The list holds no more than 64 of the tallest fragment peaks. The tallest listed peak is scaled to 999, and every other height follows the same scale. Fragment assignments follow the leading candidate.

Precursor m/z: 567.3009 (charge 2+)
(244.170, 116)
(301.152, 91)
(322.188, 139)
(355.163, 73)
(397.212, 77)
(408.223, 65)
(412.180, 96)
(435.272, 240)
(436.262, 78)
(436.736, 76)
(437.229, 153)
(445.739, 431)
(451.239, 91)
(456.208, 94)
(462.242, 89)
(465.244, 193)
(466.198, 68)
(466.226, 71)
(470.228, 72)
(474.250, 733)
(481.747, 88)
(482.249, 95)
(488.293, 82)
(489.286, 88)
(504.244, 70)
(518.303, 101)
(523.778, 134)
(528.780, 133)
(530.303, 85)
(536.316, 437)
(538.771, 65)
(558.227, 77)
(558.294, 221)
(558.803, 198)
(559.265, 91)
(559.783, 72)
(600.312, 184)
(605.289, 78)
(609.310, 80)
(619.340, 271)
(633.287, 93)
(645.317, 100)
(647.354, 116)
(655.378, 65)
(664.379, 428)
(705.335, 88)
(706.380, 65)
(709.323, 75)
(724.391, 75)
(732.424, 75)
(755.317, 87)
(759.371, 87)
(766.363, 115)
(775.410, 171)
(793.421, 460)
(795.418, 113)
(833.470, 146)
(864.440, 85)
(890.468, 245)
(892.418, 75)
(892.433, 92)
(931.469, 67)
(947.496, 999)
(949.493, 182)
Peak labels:
* 322.188 = y2
* 435.272 = y3
* 536.316 = y4
* 664.379 = y5
* 793.421 = y6
* 397.212 = y6++
* 890.468 = y7
* 445.739 = y7++
* 947.496 = y8
* 474.250 = y8++
* 523.778 = y9++
* 470.228 = b5
* 518.303 = y4-H2O
* 647.354 = y5-NH3
* 775.410 = y6-H2O
* 436.736 = y7-H2O++
* 437.229 = y7-NH3++
* 465.244 = y8-H2O++
* 558.294 = precursor-H2O++
* 355.163 = internal-PEQ
* 412.180 = internal-GPEQ
* 456.208 = internal-PEQT
Proposed sequence: SVGPEQTIFR (confidence 0.99)
Modified residues: none
Explained intensity: 58%
Cleavages seen: 8 of 9
Species: Phocaeicola dorei
Order not fixed by the main ion series: F9-R10

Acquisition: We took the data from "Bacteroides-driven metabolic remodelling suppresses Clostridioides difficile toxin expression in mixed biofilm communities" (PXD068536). Organism of origin: Phocaeicola dorei CL02T00C15. The study asks how Bacteroides species change Clostridioides difficile toxin expression in mixed biofilms. Proteomics compares Phocaeicola (Bacteroides) dorei biofilms grown alone with biofilms co-cultured with C. difficile, three biological replicates each. Recorded for this sample: strain: CL02T00C15; medium: SAB+ broth. The sample was digested using trypsin. Which instrument? timsTOF Pro.